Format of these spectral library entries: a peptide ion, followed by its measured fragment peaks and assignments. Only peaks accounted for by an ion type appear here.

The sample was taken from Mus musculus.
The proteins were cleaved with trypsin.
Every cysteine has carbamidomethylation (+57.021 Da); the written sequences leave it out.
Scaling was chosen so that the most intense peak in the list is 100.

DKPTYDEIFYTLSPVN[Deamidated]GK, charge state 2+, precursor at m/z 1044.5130
120.081 21 imm. F
129.102 75 y1-H2O+
130.086 13 y1-NH3+
136.076 29 imm. Y
147.113 21 y1+
169.133 9 int(PV-CO)
171.113 14 int(PT-CO)
173.128 11 int(LS-CO)
181.096 11 int(PT-H2O)
186.124 10 y2-H2O+
197.128 9 int(PV)
199.107 22 int(PT)
201.123 15 int(LS)
204.134 67 y2+
226.118 35 b2-H2O+
243.135 9 int(EI)
244.129 14 b2+
301.151 9 y3-H2O+
312.155 17 int(PVN[Deamidated])
319.161 97 y3+
418.228 10 y4+
477.197 31 int(PTYD)
515.282 100 y5+
584.304 11 y6-H2O+
602.314 45 y6+
606.237 29 int(PTYDE)
715.401 13 y7+
719.325 22 int(PTYDEI)
720.319 16 b6+
816.447 20 y8+
962.455 10 b8+
979.509 27 y9+
1036.004 13 precursor-NH3++
1126.578 38 y10+
1239.669 14 y11+
1368.692 11 y12+
Match confidence: 99%